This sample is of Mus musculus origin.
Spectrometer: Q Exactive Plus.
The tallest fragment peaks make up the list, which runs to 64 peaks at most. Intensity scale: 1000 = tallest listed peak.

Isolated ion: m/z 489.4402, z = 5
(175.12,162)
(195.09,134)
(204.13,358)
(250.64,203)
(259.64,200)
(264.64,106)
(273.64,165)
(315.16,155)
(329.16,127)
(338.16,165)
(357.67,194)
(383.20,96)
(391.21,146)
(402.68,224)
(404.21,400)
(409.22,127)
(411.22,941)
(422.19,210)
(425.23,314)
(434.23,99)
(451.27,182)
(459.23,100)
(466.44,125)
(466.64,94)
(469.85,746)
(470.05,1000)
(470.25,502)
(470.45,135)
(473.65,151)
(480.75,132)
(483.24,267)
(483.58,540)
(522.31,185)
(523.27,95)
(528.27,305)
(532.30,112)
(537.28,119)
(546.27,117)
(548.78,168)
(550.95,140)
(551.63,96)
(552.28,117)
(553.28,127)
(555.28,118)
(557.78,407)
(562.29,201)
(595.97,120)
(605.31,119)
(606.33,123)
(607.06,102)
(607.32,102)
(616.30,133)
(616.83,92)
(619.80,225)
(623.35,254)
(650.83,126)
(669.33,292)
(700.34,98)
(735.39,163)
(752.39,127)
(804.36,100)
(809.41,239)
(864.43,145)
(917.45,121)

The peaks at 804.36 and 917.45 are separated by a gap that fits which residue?
A gap of 113.09 fits leucine or isoleucine (L/I), residue mass 113.08.

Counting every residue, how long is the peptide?
21 amino acid residues.

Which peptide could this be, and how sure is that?
HGLTHEELKS[Phospho]PREPGYKAEGK
Estimated probability: 0.99

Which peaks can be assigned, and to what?
470.05 p-H3PO4^5 13C, 411.22 y11+++, 469.85 p-H3PO4^5, 470.25 p-H3PO4^5 13C2, 557.78 b10-H3PO4++, 404.21 y4, 204.13 y2, 425.23 y8++, 528.27 b5-H2O, 402.68 b7++, 338.16 b6++, 273.64 b5++, 315.16 y3-H2O, 391.21 b4-H2O, 470.45 p-H3PO4^5 13C3, 195.09 b2, 480.75 y9-H2O++, 409.22 b4, 752.39 y7, 329.16 b6-H2O++, 650.83 y12-H3PO4++, 917.45 b8, 537.28 int. PREPG, 532.30 y5, 264.64 b5-H2O++, 607.32 y11-H2O++, 459.23 b8++, 804.36 b7, 700.34 int. PREPGY, 383.20 int. PRE, 523.27 b9++

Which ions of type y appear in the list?
y2, y4, y5, y7, y8 and y11.

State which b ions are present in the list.
b2, b4, b5, b6, b7, b8 and b9.

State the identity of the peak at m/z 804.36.
Ion: b7. m/z: 804.36. Corresponds to the first 7 residues (HGLTHEE), charge 1+.